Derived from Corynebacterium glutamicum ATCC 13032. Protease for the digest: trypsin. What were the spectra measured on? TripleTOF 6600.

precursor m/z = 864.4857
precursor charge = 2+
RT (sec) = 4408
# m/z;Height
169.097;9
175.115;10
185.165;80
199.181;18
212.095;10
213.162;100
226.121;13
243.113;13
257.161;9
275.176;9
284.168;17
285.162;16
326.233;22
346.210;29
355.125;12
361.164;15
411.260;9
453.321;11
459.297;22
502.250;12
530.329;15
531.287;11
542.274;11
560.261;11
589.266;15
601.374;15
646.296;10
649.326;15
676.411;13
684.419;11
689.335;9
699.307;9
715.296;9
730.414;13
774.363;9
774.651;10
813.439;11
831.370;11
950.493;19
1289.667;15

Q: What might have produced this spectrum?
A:
1) IVIIGGGPAGYEAALAGAK (99%)

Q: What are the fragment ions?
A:
- 275.176: y(3)
- 346.210: y(4)
- 459.297: y(5)
- 530.329: y(6)
- 601.374: y(7)
- 730.414: y(8)
- 950.493: y(10)
- 1289.667: y(15)
- 213.162: b(2)
- 257.161: y(3)-18
- 185.165: a(2)
- 169.097: internal PA
- 226.121: internal GPA
- 589.266: internal PAGYEA

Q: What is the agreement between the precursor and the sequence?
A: Theoretical m/z 864.4882; mass error -2.8 ppm.